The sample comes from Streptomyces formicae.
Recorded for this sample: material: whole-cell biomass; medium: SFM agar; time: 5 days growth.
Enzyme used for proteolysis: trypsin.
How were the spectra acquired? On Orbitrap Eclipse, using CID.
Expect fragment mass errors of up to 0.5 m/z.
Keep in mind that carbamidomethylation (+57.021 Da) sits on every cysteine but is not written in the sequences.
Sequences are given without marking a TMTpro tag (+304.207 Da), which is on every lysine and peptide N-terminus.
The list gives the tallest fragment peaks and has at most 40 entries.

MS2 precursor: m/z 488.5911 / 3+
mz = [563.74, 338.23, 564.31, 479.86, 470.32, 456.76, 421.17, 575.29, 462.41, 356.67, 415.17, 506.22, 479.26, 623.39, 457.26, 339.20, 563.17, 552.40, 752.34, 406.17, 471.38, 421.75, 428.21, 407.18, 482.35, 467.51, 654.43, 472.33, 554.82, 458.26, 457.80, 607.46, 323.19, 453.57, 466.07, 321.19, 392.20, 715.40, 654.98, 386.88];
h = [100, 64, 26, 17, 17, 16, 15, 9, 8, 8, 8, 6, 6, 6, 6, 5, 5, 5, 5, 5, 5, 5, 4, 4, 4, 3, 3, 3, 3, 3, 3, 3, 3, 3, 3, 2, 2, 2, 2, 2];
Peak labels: y2 = 338.23 | y4 = 552.40 | y5 = 623.39 | y6 = 752.34 | b4 = 575.29 | b6^2 = 421.17 | b7^2 = 456.76 | b9^2 = 563.74
Call: AAGAHEAVDYR
Estimated probability: 0.99
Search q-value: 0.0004
Protein: Bifunctional protein: zinc-containing alcohol dehydrogenase, quinone oxidoreductase (NADPH:quinone reductase), Similar to arginate lyase (KY5_7318, A0A291QLE4)
Protein's organism: Streptomyces formicae